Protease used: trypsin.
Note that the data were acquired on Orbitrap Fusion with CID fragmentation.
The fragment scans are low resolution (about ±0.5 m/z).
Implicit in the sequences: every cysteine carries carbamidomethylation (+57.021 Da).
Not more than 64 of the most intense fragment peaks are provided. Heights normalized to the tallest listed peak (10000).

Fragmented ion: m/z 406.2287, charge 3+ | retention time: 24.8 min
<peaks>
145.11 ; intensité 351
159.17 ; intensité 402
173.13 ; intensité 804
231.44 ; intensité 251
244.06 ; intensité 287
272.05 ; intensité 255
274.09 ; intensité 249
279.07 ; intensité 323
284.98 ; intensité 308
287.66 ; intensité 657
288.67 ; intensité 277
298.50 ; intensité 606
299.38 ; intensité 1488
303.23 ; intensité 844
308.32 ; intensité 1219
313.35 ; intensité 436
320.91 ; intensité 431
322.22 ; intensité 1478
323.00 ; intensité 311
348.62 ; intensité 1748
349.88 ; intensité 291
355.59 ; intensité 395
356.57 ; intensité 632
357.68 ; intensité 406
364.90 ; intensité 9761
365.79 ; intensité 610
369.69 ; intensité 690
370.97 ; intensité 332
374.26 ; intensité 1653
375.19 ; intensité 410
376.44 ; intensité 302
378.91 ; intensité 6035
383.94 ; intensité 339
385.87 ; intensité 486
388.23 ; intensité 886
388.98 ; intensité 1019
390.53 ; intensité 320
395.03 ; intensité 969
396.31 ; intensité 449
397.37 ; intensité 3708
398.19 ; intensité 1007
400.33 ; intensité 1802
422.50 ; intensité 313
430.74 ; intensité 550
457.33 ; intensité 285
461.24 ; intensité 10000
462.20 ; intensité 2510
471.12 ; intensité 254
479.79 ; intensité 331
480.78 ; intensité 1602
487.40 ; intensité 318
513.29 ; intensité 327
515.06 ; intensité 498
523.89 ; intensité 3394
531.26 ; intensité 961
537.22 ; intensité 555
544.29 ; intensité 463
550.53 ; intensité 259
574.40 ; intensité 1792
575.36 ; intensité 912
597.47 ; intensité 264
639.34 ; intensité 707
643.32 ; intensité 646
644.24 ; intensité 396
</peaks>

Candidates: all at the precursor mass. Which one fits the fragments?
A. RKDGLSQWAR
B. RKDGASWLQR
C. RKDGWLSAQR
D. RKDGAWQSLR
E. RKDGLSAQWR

Choice C (RKDGWLSAQR). Per candidate, the matched b and y ions number 4 for A, 6 for B, 14 for C, 7 for D and 5 for E.

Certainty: almost certain, 99%
Peak annotations:
y4: 461.24
b6++: 378.91
y4 isotope: 462.20
y5: 574.40
y3: 374.26
b5++: 322.22
y9++: 531.26
y5 isotope: 575.36
y2: 303.23
b5: 643.32
y3 isotope: 375.19
Imm-W: 159.17
b4: 457.33